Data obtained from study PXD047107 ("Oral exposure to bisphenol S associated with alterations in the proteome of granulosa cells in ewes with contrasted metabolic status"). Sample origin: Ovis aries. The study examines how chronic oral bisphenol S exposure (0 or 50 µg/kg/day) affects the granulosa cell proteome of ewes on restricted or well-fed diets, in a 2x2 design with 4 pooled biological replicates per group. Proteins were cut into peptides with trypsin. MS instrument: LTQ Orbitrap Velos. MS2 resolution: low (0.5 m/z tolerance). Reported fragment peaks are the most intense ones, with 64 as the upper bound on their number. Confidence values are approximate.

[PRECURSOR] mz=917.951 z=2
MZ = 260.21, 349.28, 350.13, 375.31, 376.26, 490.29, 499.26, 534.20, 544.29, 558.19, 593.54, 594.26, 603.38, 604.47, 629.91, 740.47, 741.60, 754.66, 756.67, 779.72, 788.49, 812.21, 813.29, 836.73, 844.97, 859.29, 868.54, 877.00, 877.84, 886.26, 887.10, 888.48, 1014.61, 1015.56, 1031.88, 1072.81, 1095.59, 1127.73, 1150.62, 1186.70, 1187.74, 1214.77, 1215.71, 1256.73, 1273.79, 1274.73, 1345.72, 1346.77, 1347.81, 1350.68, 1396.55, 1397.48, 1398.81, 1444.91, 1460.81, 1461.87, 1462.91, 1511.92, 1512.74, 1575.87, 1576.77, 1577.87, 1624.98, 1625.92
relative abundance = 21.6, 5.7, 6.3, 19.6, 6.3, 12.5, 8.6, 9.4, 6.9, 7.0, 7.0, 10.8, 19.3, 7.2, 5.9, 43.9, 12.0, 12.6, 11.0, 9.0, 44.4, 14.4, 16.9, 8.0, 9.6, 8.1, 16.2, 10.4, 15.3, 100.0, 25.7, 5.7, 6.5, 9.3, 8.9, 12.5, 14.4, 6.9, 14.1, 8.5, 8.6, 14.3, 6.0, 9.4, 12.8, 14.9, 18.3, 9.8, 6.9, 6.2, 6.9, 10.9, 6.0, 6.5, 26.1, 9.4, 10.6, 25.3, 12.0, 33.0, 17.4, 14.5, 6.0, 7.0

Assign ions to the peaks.
y(2) = 260.21; y(3) = 375.31; y(4) = 490.29; y(5) = 603.38; y(6) = 740.47; y(7) = 868.54; y(8) = 1015.56; y(10) = 1186.70; y(11) = 1273.79; y(13)(2+) = 754.66; y(14)(2+) = 812.21; b(10) = 1095.59; b(12) = 1345.72; b(13) = 1460.81; b(14) = 1575.87; b(14)(2+) = 788.49; b(15)(2+) = 844.97; y(11)-NH3 = 1256.73; b(5)-H2O = 544.29; y(3) iso1 = 376.26; y(5) iso1 = 604.47; y(6) iso1 = 741.60; b(12) iso1 = 1346.77; b(13) iso1 = 1461.87; b(14) iso1 = 1576.77

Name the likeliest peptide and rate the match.
VLDSFSNGM[+15.9949]KHLDDLK
Est. probability: 99%

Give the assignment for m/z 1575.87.
The m/z 1575.87 peak is b(14), meaning the first 14 residues (VLDSFSNGMKHLDD), charge 1+.

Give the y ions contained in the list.
y2, y3, y4, y5, y6, y7, y8, y10, y11, y13 and y14.